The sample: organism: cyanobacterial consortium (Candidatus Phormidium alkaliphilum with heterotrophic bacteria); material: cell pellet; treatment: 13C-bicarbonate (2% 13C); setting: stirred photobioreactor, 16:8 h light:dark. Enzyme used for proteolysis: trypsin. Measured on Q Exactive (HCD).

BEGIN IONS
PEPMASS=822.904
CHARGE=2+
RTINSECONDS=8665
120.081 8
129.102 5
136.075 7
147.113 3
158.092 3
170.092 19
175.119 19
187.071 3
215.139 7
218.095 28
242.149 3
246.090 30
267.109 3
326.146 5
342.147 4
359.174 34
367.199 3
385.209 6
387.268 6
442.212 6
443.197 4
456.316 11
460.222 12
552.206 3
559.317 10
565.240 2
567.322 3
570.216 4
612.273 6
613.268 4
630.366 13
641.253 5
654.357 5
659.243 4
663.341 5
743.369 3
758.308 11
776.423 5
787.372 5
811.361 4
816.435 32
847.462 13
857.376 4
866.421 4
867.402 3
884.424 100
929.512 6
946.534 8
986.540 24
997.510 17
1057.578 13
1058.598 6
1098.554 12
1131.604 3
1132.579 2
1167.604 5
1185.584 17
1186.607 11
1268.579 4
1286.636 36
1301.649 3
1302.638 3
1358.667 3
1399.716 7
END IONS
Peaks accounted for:
175.119,y1 +R
387.268,y3 +LV
559.317,y5 +GD
630.366,y6 +A
816.435,y7 +W
929.512,y8 +I
986.540,y9 +G
1057.578,y10 +A
1186.607,y11 +E
1301.649,y12 +D
1358.667,y13 +G
787.372,y16^2 +GTG
158.092,y1-17
326.146,b5-18
570.216,b7-18
641.253,b8-18
811.361,b10-18
242.149,internal-AGI
385.209,internal-GDLV
Best hit: AGTGGDEAGIWAGDLVR
Certainty: 99%
Modified residues: none
Chemical formula: C70H109N21O25
Monoisotopic mass: 1643.7903 Da
Stretches of unproven order: G2-G4, G13-D14, L15-V16